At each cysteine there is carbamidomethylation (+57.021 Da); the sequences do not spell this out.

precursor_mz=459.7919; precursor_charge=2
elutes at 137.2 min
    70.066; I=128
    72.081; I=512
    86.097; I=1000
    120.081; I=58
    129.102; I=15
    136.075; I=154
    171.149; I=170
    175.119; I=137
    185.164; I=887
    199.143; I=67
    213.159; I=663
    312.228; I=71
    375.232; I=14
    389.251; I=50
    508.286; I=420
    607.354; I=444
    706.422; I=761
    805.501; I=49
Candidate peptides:
#1 LVVVGYLR, 99%
Calculated mass: 917.5698 Da; Mass error: -0.6 ppm; Matched intensity: 94%; Bonds covered: 4 of 7; Organism: Pseudomonas putida; Observed mass: 917.569 Da
Annotation:
175.119	y1
508.286	y4
607.354	y5
706.422	y6
213.159	b2
312.228	b3
185.164	a2
171.149	internal VV-CO
199.143	internal VV
72.081	imm. V
86.097	imm. L/I
136.075	imm. Y

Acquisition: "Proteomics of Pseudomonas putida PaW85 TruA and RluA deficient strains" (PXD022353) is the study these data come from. The biological source of the sample is Pseudomonas putida KT2440. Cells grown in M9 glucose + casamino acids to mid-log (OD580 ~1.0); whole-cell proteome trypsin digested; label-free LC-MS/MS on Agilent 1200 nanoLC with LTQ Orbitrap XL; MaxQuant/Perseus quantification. The sample: strain: PaW85 (KT2440 isogenic); material: whole cells; genotype: rluA deletion; medium: M9 glucose + casamino acids; time: mid-log phase. The digestion used trypsin. Acquisition was done on LTQ Orbitrap XL.